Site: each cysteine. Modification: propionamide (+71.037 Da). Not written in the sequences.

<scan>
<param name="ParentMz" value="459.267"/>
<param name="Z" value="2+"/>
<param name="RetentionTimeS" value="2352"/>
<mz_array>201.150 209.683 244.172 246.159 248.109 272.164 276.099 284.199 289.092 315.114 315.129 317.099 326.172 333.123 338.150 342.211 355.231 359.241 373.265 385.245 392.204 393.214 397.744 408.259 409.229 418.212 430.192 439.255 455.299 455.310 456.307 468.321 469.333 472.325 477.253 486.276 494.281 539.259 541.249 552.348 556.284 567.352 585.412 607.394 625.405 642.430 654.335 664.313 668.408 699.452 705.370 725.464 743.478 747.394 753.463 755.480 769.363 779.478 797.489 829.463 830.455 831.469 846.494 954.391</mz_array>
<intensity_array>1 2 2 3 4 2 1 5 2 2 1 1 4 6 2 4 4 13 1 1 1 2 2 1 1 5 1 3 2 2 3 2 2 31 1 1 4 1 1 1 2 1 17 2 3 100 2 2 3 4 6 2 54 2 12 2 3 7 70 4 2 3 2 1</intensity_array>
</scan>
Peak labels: 246.16 = y2+ +AR, 359.24 = y3+ +L, 472.33 = y4+ +L, 585.41 = y5+ +L, 642.43 = y6+ +G, 743.48 = y7+ +T, 276.10 = b2+ +CT, 333.12 = b3+ +G, 342.21 = y3-NH3+, 455.30 = y4-NH3+, 625.41 = y6-NH3+, 725.46 = y7-H2O+, 315.11 = b3-H2O+, 248.11 = a2+, 284.20 = int GLL, 385.25 = int TGLL
Candidates, best first: {"CTGLLLAR": 0.99}
Mods: only the fixed ones; Formula: C39H72N12O11S; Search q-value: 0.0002; From protein: Large ribosomal subunit protein uL18 (RPL5, P46777); Neutral mass: 916.519 Da; Termini: one end was not made by the enzyme

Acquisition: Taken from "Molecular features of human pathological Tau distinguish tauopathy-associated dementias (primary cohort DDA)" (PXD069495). Sample species: Homo sapiens. The sample: material: cerebral cortex; clinical group: chronic traumatic encephalopathy; extract: sarkosyl-insoluble fraction. The proteins underwent trypsin digestion. Data acquired on timsTOF Pro.